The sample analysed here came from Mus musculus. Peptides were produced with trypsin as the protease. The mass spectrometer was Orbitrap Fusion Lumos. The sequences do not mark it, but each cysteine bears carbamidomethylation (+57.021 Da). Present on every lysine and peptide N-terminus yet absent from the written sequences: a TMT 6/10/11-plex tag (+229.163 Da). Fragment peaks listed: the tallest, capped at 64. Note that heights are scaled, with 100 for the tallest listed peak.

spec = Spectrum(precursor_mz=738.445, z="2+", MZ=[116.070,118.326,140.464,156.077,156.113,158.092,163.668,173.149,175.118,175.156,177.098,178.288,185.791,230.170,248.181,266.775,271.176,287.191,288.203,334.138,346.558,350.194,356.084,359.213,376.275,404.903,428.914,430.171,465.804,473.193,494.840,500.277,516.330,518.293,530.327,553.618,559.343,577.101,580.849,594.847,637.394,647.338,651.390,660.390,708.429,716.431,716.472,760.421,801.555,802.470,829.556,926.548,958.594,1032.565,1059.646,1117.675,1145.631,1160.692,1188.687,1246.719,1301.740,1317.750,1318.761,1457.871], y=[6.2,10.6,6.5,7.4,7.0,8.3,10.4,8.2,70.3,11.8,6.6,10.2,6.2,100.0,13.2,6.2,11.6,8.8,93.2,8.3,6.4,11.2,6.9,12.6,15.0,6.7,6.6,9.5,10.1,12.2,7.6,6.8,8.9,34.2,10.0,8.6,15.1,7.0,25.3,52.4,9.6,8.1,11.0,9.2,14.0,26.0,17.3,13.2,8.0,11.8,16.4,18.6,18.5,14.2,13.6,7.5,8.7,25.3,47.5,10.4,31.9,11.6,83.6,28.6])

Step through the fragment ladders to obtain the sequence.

With a charge of 2+, the precursor at m/z 738.445 amounts to 1474.875 Da as a neutral molecule.

y ladder from the C-terminus, baseline water + proton = 19.018:
y1 175.118: +156.100 = R
y2 288.203: +113.085 = L/I
y4 518.293: +230.090 = tentatively E + T, or M + V, order unknown
y5 647.338: +129.045 = E
y6 760.421: +113.083 = L/I
y7 1117.675: +357.254 = K(+229.16)
From the end of the y ladder to the whole peptide (MH+): 358.21 = E with the terminal +229.16

Series: b; read from: N-terminus; start: a proton (1.007):
b1 359.213: +358.206 = E with the terminal +229.16
b2 716.472: +357.259 = K(+229.16)
b3 829.556: +113.084 = L/I
b4 958.594: +129.038 = E
b5 1059.646: +101.052 = T
b6 1188.687: +129.041 = E
What is left from the last b ion to MH+ less water: 269.19 = tentatively L/I + R, order unknown

The matched peptide is EKIETELR, calculated mass 1474.876 Da. Caveat: nothing in these steps tells L from I.

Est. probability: 99%
Fragment annotation: 158.092 -> y1-NH3+, 175.118 -> y1+, 230.170 -> tag ion, 271.176 -> y2-NH3+, 288.203 -> y2+, 359.213 -> b1+, 518.293 -> y4+, 530.327 -> b5++, 559.343 -> y7++, 594.847 -> b6++, 647.338 -> y5+, 651.390 -> b7++, 716.472 -> b2+, 760.421 -> y6+, 801.555 -> a3+, 829.556 -> b3+, 958.594 -> b4+, 1059.646 -> b5+, 1117.675 -> y7+, 1160.692 -> a6+, 1188.687 -> b6+